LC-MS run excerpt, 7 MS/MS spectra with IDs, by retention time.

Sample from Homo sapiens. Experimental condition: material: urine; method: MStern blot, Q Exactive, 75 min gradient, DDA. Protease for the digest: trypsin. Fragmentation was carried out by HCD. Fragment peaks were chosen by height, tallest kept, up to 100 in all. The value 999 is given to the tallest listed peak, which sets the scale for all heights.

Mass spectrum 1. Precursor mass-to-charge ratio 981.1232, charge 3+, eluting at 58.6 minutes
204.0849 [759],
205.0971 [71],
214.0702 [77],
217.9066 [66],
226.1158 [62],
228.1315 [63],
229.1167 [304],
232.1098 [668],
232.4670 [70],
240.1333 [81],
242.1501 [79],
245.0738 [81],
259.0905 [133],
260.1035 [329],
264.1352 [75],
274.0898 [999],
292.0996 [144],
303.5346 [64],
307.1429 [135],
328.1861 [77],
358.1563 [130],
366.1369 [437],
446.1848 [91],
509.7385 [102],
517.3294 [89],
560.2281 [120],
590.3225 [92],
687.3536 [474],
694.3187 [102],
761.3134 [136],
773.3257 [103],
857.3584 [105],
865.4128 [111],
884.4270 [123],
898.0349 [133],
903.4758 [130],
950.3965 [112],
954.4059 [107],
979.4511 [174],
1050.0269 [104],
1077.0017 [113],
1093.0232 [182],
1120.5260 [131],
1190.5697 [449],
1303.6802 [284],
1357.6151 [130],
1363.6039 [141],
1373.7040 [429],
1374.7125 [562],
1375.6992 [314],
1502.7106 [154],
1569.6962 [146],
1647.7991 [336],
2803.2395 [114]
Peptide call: C[+57.0215]VWNTGSSQC[+57.0215]ISWALATDEQEEKLK via the M+1 peak
Reliability: 0.90
Source protein: Attractin (ATRN, O75882) | Position in protein: 666-690
Annotated peaks:
517.3294  y4
903.4758  y7
1190.5697  y10
1303.6802  y11
1374.7125  y12
1647.7991  y14
260.1035  b2
446.1848  b3
560.2281  b4
232.1098  a2

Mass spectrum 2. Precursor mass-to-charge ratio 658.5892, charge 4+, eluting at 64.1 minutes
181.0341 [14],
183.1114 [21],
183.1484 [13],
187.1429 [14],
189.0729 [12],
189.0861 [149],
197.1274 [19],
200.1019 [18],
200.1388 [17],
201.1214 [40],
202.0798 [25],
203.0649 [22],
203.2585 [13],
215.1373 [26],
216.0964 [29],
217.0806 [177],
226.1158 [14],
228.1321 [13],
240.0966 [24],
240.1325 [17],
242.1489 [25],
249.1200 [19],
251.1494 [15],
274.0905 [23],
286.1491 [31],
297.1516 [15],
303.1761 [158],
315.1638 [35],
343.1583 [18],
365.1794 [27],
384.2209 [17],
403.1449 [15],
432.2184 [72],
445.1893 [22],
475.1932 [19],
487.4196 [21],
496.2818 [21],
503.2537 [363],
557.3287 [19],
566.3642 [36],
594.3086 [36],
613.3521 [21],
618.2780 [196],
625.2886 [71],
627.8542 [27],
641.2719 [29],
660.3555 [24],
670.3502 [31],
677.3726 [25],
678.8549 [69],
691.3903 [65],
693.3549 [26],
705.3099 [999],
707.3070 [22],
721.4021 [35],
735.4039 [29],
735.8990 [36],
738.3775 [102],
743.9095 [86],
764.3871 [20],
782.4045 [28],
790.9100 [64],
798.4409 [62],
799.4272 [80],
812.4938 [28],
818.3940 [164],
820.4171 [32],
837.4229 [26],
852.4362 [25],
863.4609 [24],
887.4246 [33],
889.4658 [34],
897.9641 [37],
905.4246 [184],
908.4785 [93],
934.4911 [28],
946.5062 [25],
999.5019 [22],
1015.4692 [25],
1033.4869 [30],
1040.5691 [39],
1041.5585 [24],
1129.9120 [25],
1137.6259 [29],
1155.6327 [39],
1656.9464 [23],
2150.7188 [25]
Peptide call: SEIDNVKKQISNLQQSISDAEQR via the M+1 peak
Reliability: 0.90
Source protein: Keratin, type II cytoskeletal 1 (KRT1, P04264) | Position in protein: 410-432
Annotated peaks:
303.1761  y2
432.2184  y3
503.2537  y4
618.2780  y5
705.3099  y6
818.3940  y7
905.4246  y8
1033.4869  y9
217.0806  b2
445.1893  b4
1155.6327  b10
678.8549  b12^2
735.4039  b13^2
799.4272  b14^2
863.4609  b15^2
286.1491  y2-NH3
887.4246  y8-H2O
1015.4692  y9-H2O
641.2719  b6-NH3
1137.6259  b10-H2O
670.3502  b12-NH3^2
790.9100  b14-NH3^2
897.9641  b16-H2O^2
189.0861  a2
183.1114  int IS-H2O
200.1388  int NL-CO
201.1214  int IS
202.0798  int SN
203.0649  int SD
216.0964  int QS
228.1321  int NL
242.1489  int QI
297.1516  int ISN-H2O
315.1638  int ISN
343.1583  int IDN
403.1449  int SDAE
735.8990  b13^2 iso1

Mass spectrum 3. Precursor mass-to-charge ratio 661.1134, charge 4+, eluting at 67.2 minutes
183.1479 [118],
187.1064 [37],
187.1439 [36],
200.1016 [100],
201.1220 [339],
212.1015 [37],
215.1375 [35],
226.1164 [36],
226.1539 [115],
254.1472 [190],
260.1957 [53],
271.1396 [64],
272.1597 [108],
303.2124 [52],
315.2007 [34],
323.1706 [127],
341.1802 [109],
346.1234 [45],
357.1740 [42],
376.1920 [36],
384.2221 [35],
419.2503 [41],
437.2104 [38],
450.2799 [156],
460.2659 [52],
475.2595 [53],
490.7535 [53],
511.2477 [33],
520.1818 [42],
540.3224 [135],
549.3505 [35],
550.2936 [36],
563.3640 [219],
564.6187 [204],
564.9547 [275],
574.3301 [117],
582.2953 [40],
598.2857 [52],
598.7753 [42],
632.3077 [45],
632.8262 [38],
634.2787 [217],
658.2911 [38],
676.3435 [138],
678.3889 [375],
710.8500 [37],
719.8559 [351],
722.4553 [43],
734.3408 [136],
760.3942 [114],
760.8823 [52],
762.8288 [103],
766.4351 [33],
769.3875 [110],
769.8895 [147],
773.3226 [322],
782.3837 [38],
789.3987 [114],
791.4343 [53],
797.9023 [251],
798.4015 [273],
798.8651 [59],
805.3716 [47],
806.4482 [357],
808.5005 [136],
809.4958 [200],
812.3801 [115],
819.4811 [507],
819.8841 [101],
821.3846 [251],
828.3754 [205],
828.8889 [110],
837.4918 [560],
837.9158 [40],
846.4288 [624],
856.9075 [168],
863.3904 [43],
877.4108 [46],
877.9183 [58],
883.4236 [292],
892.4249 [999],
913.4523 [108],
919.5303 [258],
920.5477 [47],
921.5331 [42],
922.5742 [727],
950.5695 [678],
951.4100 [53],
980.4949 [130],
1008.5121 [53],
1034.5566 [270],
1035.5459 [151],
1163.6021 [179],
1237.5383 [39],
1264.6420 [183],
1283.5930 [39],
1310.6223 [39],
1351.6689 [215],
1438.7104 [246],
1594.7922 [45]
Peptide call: AAQLRPISLPGVSSTEDLQDLFRK
Reliability: 0.99
Precursor error: +0.4 ppm | Source protein: EF-hand calcium-binding domain-containing protein 14 (EFCAB14, O75071) | Position in protein: 422-445
Annotated peaks:
303.2124  y2
450.2799  y3
563.3640  y4
678.3889  y5
806.4482  y6
919.5303  y7
460.2659  y7^2
1034.5566  y8
1163.6021  y9
582.2953  y9^2
1264.6420  y10
632.8262  y10^2
1351.6689  y11
676.3435  y11^2
1438.7104  y12
719.8559  y12^2
769.3875  y13^2
1594.7922  y14
797.9023  y14^2
846.4288  y15^2
564.6187  y15^3
271.1396  b3
384.2221  b4
540.3224  b5
837.4918  b8
419.2503  b8^2
950.5695  b9
710.8500  y12-H2O^2
760.3942  y13-H2O^2
760.8823  y13-NH3^2
789.3987  y14-NH3^2
837.9158  y15-NH3^2
819.4811  b8-H2O
809.4958  a8
922.5742  a9
187.1064  int VS
200.1016  int AQ
201.1220  int IS
254.1472  int PGV
341.1802  int PGVS
346.1234  int TED
357.1740  int DLQ
564.9547  y15^3 iso1
769.8895  y13^2 iso1
798.4015  y14^2 iso1

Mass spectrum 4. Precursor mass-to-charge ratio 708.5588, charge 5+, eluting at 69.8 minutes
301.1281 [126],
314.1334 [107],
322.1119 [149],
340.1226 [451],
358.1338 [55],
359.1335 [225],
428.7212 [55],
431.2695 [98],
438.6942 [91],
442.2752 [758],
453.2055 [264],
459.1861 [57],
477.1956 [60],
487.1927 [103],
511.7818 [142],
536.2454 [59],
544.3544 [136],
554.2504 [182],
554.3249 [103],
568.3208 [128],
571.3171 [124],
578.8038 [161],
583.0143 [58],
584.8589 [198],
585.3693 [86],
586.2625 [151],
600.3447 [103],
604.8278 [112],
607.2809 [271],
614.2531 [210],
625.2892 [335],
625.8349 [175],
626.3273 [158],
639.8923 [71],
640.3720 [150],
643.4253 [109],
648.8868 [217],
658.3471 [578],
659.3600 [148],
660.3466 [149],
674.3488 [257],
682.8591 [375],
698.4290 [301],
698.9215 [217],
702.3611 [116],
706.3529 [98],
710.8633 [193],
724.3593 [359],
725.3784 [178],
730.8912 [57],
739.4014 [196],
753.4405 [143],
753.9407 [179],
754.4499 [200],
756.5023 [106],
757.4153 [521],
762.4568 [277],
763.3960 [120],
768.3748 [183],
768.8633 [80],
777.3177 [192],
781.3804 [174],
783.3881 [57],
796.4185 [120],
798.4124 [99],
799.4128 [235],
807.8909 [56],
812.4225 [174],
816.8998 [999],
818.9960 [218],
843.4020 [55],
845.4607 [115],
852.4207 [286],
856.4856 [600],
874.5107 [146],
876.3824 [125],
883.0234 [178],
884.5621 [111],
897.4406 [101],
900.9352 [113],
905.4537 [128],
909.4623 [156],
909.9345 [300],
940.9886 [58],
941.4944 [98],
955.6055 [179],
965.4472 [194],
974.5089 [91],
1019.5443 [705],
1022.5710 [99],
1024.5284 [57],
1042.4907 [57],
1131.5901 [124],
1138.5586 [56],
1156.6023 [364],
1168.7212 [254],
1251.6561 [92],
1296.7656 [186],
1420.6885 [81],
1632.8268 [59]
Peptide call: DSHLTAVGKLLDNLNQDAPDTYHYVVSEPLGR via the M+1 peak
Reliability: 0.90
Source protein: Deoxyribonuclease-1 (DNASE1, P24855) | Position in protein: 64-95
Annotated peaks:
442.2752  y4
571.3171  y5
658.3471  y6
757.4153  y7
856.4856  y8
1019.5443  y9
1156.6023  y10
578.8038  y10^2
660.3466  y11^2
710.8633  y12^2
768.3748  y13^2
816.8998  y14^2
852.4207  y15^2
909.9345  y16^2
340.1226  b3
453.2055  b4
554.2504  b5
625.2892  b6
724.3593  b7
781.3804  b8
909.4623  b9
1022.5710  b10
511.7818  b10^2
568.3208  b11^2
625.8349  b12^2
682.8591  b13^2
739.4014  b14^2
796.4185  b15^2
807.8909  y14-H2O^2
843.4020  y15-H2O^2
900.9352  y16-H2O^2
965.4472  y17-NH3^2
322.1119  b3-H2O
536.2454  b5-H2O
607.2809  b6-H2O
706.3529  b7-H2O
674.3488  b13-NH3^2
730.8912  b14-NH3^2
301.1281  int YH
314.1334  int PDT
358.1338  int NQD
477.1956  int PDTY
614.2531  int PDTYH
777.3177  int PDTYHY

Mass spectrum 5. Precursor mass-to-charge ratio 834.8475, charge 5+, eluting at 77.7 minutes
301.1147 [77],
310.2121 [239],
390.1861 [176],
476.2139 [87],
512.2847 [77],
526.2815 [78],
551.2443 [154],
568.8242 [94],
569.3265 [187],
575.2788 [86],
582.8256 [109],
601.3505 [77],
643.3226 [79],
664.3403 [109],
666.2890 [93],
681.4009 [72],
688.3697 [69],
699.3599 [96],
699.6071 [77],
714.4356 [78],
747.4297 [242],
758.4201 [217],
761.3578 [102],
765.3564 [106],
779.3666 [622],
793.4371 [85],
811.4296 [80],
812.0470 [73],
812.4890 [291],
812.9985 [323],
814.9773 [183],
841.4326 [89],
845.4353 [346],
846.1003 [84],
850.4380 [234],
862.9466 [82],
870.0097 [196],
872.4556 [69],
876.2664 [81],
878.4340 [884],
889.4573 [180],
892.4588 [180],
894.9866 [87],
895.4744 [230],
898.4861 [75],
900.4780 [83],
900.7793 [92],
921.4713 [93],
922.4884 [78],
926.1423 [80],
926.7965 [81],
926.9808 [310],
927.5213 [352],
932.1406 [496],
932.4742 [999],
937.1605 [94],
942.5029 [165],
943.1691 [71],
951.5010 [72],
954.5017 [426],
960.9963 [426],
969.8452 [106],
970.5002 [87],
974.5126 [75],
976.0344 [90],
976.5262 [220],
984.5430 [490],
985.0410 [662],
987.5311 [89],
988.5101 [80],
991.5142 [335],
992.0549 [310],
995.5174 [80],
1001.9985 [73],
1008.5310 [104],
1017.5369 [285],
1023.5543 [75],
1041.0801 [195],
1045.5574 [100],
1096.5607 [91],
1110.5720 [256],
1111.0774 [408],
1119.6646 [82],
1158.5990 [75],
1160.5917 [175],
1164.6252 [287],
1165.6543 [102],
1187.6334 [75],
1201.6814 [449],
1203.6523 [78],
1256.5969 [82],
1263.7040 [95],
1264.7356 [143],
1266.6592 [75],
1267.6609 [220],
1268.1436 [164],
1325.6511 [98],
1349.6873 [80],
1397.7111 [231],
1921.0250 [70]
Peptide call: LC[+57.0215]GPSKPTLPLVIPYSQVWIHFVTNERVEHIGFHAK
Reliability: 0.90
Precursor error: -0.6 ppm | Source protein: Cubilin (CUBN, O60494) | Position in protein: 2648-2683
Annotated peaks:
892.4588  y15^2
960.9963  y16^2
1017.5369  y17^2
1110.5720  y18^2
845.4353  y21^3
1397.7111  y23^2
932.1406  y23^3
969.8452  y24^3
643.3226  b6
841.4326  b8
954.5017  b9
526.2815  b10^2
1164.6252  b11
582.8256  b11^2
1263.7040  b12
976.0344  b18^2
1267.6609  b22^2
921.4713  y8-NH3
1008.5310  y17-H2O^2
310.2121  int PLV
476.2139  int PYSQ
575.2788  int PYSQV
761.3578  int PYSQVW
932.4742  y23^3 iso1
1111.0774  y18^2 iso1

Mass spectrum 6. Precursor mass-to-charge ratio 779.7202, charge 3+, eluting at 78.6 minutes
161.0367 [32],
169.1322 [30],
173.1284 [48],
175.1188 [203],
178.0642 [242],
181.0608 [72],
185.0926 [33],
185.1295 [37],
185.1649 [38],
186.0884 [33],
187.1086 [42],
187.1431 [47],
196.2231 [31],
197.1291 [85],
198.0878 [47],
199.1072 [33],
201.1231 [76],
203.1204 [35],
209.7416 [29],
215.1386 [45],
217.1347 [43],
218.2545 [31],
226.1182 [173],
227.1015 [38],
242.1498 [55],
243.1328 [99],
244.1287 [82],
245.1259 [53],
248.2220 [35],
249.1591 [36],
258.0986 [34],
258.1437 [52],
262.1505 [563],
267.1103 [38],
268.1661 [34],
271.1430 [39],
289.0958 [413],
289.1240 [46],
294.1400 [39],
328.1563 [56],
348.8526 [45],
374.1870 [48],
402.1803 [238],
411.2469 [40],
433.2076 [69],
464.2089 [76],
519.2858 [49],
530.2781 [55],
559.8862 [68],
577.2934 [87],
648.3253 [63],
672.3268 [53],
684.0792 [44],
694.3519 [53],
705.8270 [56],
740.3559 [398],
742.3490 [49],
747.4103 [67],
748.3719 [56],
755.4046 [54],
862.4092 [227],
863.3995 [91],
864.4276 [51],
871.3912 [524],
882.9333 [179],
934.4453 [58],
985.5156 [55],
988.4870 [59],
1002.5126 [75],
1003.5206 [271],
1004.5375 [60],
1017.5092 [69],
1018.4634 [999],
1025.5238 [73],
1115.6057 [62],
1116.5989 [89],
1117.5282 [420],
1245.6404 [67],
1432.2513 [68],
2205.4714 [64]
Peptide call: C[+57.0215]QLK[+43.0058]SLGFDKVFMYLSDSR
Reliability: 0.85
Alternatives: [+43.0058]-C[+57.0215]QLKSLGFDKVFMYLSDSR (0.10); C[+57.0215]QLKSLGFDK[+43.0058]VFMYLSDSR (0.05)
Precursor error: +4.0 ppm | Source protein: Uromodulin (UMOD, P07911) | Position in protein: 347-365
Annotated peaks, assuming the first:
175.1188  y1
262.1505  y2
464.2089  y4
577.2934  y5
740.3559  y6
871.3912  y7
1018.4634  y8
1117.5282  y9
882.9333  y15^2
289.0958  b2
402.1803  b3
245.1259  y2-NH3
374.1870  a3
173.1284  int SL-CO
201.1231  int SL
242.1498  int QL
244.1287  int DK
258.1437  int SLG
433.2076  int LGFD

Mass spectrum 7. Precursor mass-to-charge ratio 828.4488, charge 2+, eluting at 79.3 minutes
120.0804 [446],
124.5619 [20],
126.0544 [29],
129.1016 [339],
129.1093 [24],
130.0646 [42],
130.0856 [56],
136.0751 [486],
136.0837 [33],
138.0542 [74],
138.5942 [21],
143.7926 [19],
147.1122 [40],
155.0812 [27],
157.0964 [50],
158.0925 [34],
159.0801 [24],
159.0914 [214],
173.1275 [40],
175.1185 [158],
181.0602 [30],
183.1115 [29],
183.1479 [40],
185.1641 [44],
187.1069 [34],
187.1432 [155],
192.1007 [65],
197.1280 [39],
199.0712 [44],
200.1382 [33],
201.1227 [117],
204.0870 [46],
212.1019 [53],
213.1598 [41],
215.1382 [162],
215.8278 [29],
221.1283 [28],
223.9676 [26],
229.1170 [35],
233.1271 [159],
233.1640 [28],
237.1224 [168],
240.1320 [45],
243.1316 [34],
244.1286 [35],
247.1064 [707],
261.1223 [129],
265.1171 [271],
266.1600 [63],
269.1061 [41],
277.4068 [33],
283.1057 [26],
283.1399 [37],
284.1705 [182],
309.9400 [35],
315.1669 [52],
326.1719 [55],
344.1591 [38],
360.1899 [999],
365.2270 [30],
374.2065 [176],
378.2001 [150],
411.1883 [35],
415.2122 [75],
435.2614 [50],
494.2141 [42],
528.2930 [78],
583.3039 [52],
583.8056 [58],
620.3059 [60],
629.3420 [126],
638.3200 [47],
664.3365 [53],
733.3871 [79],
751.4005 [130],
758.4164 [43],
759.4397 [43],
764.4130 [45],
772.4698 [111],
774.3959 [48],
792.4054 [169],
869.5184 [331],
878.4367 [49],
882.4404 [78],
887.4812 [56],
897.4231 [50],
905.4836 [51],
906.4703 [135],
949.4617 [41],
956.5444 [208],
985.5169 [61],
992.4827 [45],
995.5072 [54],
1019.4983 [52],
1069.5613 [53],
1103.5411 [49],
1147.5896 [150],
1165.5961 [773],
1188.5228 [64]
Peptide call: YTLLPYLYTLMHK
Reliability: 0.99
Precursor error: +2.3 ppm
Annotated peaks:
147.1122  y1
284.1705  y2
415.2122  y3
528.2930  y4
629.3420  y5
792.4054  y6
905.4836  y7
1165.5961  y9
583.3039  y9^2
265.1171  b2
378.2001  b3
751.4005  b6
129.1016  y1-H2O
130.0856  y1-NH3
266.1600  y2-H2O
774.3959  y6-H2O
887.4812  y7-H2O
1147.5896  y9-H2O
247.1064  b2-H2O
360.1899  b3-H2O
733.3871  b6-H2O
237.1224  a2
187.1432  int TL-CO
197.1280  int TL-H2O
215.1382  int TL
233.1271  int PY-CO
261.1223  int PY
269.1061  int MH
374.2065  int LPY
638.3200  int PYLYT
136.0751  imm. Y
583.8056  y9^2 iso1